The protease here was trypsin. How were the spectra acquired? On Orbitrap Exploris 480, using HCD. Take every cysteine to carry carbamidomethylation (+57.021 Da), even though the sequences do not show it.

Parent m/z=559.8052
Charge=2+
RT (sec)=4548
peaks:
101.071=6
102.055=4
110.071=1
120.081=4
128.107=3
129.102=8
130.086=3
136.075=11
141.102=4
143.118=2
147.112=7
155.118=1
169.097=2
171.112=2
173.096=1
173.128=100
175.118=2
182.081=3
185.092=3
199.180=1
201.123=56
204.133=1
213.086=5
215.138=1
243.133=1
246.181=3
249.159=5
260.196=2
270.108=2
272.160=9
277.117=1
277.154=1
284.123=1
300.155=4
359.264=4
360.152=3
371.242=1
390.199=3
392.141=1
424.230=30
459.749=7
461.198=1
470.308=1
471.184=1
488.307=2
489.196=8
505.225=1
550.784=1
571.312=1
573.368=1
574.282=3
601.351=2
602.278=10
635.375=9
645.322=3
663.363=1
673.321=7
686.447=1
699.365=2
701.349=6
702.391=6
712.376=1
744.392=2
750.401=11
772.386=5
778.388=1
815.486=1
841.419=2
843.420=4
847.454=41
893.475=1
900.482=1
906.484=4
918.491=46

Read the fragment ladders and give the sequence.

From precursor m/z 559.8052 and charge 2+, the neutral mass comes to 1117.596 Da.

We read the y series from the C-terminus, starting from water plus a proton (19.018):
y1 147.112: +128.094 = K
y2 246.181: +99.069 = V
y3 359.264: +113.083 = L/I
y4 488.307: +129.043 = E
y5 635.375: +147.068 = F
y6 750.401: +115.026 = D
y7 847.454: +97.053 = P
y8 918.491: +71.037 = A
From: last y ion; to: whole peptide (MH+); difference: 200.11 = tentatively L/I + S, or T + V, order unknown

From the N-terminus, the b series, with one proton (1.007) as its origin:
b2 201.123: +200.116 = tentatively L/I + S, or T + V, order unknown
b3 272.160: +71.037 = A

Combined: (200.116 Da)APDFELVK. These steps give only the mass of each gap. Leu and Ile weigh the same, so both are written L.

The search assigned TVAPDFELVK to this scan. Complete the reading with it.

The gap of 200.116 is TV, calculated 200.116.
Peptide mass: 1117.602 Da (calculated).

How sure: secure
Fragment assignments: immonium E = 102.055, immonium F = 120.081, y1-18 = 129.102, y1-17 = 130.086, AP-28 internal = 141.102, VA-28 internal = 143.118, y1 = 147.112, AP internal = 169.097, VA internal = 171.112, a2 = 173.128, PD-28 internal = 185.092, b2 = 201.123, PD internal = 213.086, EL-28 internal = 215.138, EL internal = 243.133, y2 = 246.181, b3 = 272.160, FE internal = 277.117, APD internal = 284.123, y3 = 359.264, PDF internal = 360.152, FEL internal = 390.199, y7^2 = 424.230, y8^2 = 459.749, y4 = 488.307, PDFE internal = 489.196, DFEL internal = 505.225, PDFEL internal = 602.278, y5 = 635.375, PDFELV internal = 701.349, y6 = 750.401, y7 = 847.454, y8-18 = 900.482, y8 = 918.491